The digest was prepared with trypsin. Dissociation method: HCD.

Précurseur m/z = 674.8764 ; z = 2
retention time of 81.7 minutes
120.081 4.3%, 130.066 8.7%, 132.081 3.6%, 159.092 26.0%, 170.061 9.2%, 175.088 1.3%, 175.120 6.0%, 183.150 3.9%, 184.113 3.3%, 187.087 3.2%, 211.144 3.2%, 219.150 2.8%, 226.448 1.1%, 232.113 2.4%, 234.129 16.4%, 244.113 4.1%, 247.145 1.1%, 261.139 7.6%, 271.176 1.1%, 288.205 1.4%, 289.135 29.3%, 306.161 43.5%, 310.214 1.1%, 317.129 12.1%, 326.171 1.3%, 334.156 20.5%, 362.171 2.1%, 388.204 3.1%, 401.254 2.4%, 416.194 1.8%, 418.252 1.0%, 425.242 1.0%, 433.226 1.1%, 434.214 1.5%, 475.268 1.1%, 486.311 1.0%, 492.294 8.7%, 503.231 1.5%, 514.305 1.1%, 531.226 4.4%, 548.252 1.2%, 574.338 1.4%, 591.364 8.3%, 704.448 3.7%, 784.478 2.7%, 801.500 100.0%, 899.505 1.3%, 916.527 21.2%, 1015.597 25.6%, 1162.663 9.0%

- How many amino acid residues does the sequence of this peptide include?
  Its length is 11 residues.

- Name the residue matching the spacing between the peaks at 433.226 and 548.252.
  The gap comes to 115.026. The residue that fits is aspartate (D), residue mass 115.027.

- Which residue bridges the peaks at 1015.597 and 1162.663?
  They sit 147.066 apart, and that matches phenylalanine (F) (residue mass 147.068).

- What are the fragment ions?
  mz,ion
175.120,y1
288.205,y2
492.294,y4
591.364,y5
704.448,y6
801.500,y7
401.254,y7++
916.527,y8
1015.597,y9
1162.663,y10
334.156,b2
433.226,b3
548.252,b4
271.176,y2-NH3
475.268,y4-NH3
574.338,y5-NH3
784.478,y7-NH3
899.505,y8-NH3
306.161,a2
183.150,internal PI-CO
211.144,internal PI
219.150,internal FV-CO
247.145,internal FV
310.214,internal PIV
326.171,internal DPI
362.171,internal FVD
425.242,internal VDPI
514.305,internal PIVGF
120.081,imm F
159.092,imm W

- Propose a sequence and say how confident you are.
  1. WFVDPIVGFLR, almost certain

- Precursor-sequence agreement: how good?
  From the calculated m/z, 674.8742, an error of +3.2 ppm follows.